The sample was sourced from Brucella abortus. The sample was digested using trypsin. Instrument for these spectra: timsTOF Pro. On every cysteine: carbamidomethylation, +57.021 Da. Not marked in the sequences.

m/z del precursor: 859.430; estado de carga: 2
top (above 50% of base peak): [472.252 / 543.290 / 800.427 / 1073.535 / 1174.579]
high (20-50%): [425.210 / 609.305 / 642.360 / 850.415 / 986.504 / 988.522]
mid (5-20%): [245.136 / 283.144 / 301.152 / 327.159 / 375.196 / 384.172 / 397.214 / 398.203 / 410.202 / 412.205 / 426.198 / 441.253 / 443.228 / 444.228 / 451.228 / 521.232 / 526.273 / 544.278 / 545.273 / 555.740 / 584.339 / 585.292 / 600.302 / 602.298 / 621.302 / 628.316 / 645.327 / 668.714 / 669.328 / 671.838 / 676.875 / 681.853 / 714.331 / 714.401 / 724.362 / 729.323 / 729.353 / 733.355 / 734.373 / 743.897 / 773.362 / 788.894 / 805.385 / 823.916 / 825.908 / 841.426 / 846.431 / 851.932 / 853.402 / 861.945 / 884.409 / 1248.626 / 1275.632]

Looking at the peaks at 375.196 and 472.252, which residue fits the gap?
A difference of 97.056 is observed; it matches proline (P), residue mass 97.053.

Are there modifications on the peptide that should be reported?
No modification to report.

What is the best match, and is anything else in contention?
AAQTATTSWSAVAPAER, confident

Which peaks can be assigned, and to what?
301.152 is int. AQT, 375.196 is y3+, 425.210 is b5-H2O+, 426.198 is b5-NH3+, 443.228 is b5+, 444.228 is int. WSAV, 472.252 is y4+, 543.290 is y5+, 544.278 is b6+, 642.360 is y6+, 645.327 is b7+, 714.331 is b8-H2O+, 724.362 is y14++, 800.427 is y8+, 823.916 is y16++, 850.415 is p-H2O++, 986.504 is y9+, 1073.535 is y10+, 1174.579 is y11+, 1275.632 is y12+

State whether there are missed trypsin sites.
Count: 0.